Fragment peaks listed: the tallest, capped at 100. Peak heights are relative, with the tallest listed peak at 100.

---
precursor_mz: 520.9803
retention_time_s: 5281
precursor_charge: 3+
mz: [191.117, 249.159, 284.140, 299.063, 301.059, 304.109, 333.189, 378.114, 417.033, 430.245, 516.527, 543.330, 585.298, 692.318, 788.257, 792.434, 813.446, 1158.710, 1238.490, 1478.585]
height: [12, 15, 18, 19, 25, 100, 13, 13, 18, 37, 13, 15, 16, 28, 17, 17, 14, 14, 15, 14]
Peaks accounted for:
- y2 +WK, 333.189
- y3 +P, 430.245
- y4 +I, 543.330
- b8, 792.434
ID: VGHIGTLNLIIPWK (90%)
PTMs: none | Molecular formula: C75H121N19O17 | Error: +0.2 ppm | Bond coverage: 4 of 13 | Protein: Vacuolar protein sorting 13 homolog A (VPS13A, F1MM35) | Measured neutral mass: 1559.919 Da

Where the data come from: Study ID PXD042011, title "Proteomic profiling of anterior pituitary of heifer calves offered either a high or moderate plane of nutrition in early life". The biological material was derived from Bos taurus. Sample details: material: anterior pituitary; time: 21 weeks of age. Proteolysis was carried out with trypsin. The instrument in this experiment was Q Exactive HF; ions were fragmented by HCD.